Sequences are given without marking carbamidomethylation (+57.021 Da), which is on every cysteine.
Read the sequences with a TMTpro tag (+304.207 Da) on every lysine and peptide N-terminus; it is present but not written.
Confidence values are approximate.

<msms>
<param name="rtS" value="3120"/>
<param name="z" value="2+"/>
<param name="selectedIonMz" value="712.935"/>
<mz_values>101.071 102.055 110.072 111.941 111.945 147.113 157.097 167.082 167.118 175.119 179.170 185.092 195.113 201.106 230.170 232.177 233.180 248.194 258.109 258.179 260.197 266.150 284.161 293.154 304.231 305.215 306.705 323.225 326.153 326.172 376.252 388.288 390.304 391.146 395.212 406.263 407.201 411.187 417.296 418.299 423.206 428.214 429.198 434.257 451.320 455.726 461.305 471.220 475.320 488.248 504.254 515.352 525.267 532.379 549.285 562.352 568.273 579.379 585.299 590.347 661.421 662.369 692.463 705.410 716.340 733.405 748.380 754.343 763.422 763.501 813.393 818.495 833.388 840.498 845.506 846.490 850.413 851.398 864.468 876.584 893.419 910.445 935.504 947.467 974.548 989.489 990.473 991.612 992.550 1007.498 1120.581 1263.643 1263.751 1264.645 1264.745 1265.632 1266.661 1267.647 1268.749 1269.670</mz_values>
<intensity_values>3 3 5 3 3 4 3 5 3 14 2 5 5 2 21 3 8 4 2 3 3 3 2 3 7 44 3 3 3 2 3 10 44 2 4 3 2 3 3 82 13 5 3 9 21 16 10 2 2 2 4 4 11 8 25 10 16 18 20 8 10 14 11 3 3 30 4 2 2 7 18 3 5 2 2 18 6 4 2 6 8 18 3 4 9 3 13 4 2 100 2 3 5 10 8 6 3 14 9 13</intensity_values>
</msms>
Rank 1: EDLAIQK - 80% / EDIALQK - 20%
I/L variants: identical fragment masses.
Neutral mass: 1423.855 Da
Fragment assignments (top candidate): y1 = 451.320, y2 = 579.379, y3 = 692.463, y4 = 763.501, y5 = 876.584, y6 = 991.612, b1 = 434.257, b2 = 549.285, b3 = 662.369, b4 = 733.405, b5 = 846.490, b6 = 974.548, y2-NH3 = 562.352, a1 = 406.263, a4 = 705.410, a5 = 818.495, immonium Q = 101.071, immonium E = 102.055, whole tag = 305.215

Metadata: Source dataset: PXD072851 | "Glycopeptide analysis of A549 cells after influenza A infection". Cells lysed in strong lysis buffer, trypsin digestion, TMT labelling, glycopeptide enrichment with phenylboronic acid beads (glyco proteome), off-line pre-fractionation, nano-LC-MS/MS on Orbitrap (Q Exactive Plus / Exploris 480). Conditions of this sample: organism: Homo sapiens; influenza A virus; strain: A549; material: cells; fraction: F14. The proteins underwent trypsin digestion. Fragmented by HCD.